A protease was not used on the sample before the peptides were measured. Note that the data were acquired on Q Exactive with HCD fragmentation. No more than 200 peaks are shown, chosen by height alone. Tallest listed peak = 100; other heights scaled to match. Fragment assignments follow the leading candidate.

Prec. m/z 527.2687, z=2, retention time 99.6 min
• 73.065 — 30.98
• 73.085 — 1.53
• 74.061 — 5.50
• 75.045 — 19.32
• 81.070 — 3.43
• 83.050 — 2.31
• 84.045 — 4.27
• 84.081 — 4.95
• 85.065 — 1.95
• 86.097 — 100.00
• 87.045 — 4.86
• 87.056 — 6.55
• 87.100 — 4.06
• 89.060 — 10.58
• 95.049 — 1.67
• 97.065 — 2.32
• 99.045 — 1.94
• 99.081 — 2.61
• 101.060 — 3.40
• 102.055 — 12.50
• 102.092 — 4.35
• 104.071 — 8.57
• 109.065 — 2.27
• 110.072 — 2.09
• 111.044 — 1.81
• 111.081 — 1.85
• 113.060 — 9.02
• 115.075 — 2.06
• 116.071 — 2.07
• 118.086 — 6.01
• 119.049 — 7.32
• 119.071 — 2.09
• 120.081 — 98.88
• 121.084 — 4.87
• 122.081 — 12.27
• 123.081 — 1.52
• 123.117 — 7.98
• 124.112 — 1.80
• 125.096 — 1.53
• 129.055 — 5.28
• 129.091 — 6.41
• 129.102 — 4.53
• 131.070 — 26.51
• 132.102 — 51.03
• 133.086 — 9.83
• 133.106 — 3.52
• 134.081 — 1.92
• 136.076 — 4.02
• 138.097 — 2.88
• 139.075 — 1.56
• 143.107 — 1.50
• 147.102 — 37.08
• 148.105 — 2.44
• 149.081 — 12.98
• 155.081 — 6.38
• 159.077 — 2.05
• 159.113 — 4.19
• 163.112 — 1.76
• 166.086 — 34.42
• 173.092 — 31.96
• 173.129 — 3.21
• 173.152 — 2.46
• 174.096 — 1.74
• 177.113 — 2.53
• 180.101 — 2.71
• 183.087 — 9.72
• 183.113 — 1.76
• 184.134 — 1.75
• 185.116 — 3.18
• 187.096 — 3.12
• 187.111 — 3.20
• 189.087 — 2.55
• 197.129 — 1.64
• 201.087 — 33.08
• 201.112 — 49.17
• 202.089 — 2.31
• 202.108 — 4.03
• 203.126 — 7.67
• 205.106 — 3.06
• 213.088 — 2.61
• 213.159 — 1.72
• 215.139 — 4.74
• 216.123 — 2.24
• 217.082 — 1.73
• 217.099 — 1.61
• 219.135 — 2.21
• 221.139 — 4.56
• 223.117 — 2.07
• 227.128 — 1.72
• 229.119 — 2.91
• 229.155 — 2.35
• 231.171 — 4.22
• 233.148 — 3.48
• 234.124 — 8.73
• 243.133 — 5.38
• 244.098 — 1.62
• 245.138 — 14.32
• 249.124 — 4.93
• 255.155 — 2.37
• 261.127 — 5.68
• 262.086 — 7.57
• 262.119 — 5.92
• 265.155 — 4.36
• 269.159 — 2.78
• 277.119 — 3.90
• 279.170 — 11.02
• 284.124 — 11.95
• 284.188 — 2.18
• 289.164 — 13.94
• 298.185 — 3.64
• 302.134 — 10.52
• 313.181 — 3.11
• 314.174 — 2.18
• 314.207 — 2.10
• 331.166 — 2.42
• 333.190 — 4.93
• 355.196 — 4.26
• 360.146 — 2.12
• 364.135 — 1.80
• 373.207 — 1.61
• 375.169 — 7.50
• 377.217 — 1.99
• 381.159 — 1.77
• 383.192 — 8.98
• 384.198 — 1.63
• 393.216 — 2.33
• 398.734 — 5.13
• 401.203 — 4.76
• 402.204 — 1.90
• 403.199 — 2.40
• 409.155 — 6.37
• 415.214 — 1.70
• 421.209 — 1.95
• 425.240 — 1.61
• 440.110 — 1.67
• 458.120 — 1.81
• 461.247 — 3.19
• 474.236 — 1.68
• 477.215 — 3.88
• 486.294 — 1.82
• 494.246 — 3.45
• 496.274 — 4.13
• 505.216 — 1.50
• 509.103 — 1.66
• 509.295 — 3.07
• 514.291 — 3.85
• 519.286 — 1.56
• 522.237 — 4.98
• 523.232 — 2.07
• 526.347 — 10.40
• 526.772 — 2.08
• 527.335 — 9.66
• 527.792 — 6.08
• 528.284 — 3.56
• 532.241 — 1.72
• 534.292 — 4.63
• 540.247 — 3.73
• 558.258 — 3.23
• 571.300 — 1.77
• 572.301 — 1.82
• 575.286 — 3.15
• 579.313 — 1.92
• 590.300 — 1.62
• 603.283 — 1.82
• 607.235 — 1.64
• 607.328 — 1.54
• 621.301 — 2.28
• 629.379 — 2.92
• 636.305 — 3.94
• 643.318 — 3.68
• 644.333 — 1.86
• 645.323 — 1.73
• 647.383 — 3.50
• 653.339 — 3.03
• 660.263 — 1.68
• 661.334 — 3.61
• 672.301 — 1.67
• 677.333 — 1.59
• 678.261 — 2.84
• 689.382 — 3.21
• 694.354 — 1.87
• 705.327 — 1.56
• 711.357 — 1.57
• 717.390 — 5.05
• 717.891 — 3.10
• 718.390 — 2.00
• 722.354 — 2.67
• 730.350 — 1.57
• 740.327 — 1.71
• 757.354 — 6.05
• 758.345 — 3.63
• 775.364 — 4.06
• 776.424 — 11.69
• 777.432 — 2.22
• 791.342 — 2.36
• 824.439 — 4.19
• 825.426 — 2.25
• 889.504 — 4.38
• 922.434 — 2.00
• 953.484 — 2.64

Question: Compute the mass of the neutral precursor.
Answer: By the relation M = (m/z − 1.00728) × 2, M is 1052.523 Da.

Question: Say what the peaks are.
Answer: 132.102 [y1 +L]; 279.170 [y2 +F]; 393.216 [y3 +N]; 540.247 [y4 +M[+15.9949]]; 653.339 [y5 +L]; 201.087 [b2 +AE]; 302.134 [b3 +T]; 401.203 [b4 +V]; 514.291 [b5 +L]; 775.364 [b7 +M[+15.9949]N]; 922.434 [b8 +F]; 522.237 [y4-18]; 636.305 [y5-17]; 284.124 [b3-18]; 383.192 [b4-18]; 496.274 [b5-18]; 643.318 [b6-18]; 757.354 [b7-18]; 758.345 [b7-17]; 173.092 [a2]; 373.207 [a4]; 486.294 [a5]; 314.207 [TVL internal]; 375.169 [LM[+15.9949]N internal]; 409.155 [M[+15.9949]NF internal]; 474.236 [VLM[+15.9949]N internal]; 74.061 [imm(T)]; 84.045 [imm(E-18)]; 86.097 [imm(L/I)]; 87.056 [imm(N)]; 102.055 [imm(E)]; 120.081 [imm(F)]; 87.100 [imm(L/I) iso1]; 121.084 [imm(F) iso1]; 133.106 [y1 iso1]; 174.096 [a2 iso1]; 202.089 [b2 iso1]; 384.198 [b4-18 iso1]; 402.204 [b4 iso1]

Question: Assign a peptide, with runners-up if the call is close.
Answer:
* AETVLM[+15.9949]NFL: 0.99

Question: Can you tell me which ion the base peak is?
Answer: Ion: imm(L/I). m/z: 86.097. Corresponds to the immonium ion of leucine or isoleucine.

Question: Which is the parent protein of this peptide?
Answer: Cytoplasmic tRNA 2-thiolation protein 1 (CTU1, Q7Z7A3), residues 177 to 185.

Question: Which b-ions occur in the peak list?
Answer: b2, b3, b4, b5, b7 and b8.

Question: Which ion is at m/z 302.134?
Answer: Identity of m/z 302.134: b3 - the first 3 residues (AET), charge 1+.